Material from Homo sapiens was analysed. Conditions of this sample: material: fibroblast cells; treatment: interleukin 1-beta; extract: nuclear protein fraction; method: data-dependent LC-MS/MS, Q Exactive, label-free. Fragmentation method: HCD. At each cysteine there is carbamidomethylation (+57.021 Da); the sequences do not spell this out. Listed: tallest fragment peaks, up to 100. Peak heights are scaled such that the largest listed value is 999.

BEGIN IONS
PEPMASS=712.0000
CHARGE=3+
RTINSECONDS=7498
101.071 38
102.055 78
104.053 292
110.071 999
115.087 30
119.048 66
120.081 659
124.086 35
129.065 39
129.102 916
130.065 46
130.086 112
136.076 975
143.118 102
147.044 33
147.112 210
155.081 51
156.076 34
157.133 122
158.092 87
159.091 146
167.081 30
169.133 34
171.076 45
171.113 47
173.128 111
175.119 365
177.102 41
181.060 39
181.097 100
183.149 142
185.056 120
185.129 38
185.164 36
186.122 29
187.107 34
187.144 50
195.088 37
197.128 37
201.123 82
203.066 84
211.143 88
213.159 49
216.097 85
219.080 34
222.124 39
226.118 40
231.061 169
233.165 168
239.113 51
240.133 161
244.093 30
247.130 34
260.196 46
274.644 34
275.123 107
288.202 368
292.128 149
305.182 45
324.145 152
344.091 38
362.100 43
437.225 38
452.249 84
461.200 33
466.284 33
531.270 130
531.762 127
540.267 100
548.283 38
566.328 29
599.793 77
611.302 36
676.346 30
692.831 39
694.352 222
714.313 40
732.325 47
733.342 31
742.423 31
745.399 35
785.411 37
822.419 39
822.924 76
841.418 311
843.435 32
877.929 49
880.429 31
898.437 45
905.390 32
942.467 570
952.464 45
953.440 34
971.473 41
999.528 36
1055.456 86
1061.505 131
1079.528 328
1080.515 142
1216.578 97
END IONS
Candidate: DDMEKIWHHTFYNELR, probability 0.99
Modified residues: none
Elemental formula: C96H136N26O28S
Theoretical neutral mass: 2132.9738 Da
Error: +2.0 ppm
Share of listed intensity explained: 60%
Measured neutral mass: 2132.978 Da
Fragment annotation:
102.055	E immonium
104.053	M immonium
110.071	H immonium
120.081	F immonium
136.076	Y immonium
158.092	y1-NH3+
159.091	W immonium
175.119	y1+
203.066	a2+
216.097	NE-CO internal
231.061	b2+
239.113	HT internal
244.093	NE internal
247.130	HH-CO internal
275.123	HH internal
288.202	y2+
324.145	WH internal
344.091	b3-H2O+
362.100	b3+
437.225	IWH internal
461.200	WHH internal
540.267	y8++
599.793	y9-H2O++
676.346	y5-H2O+
692.831	y10-H2O++
694.352	y5+
714.313	b6-H2O+
732.325	b6+
822.419	y12++
822.924	y12++ 13C
841.418	y6+
877.929	y13-H2O++
942.467	y7+
952.464	y14++
1055.456	b8+
1061.505	y8-H2O+
1079.528	y8+
1216.578	y9+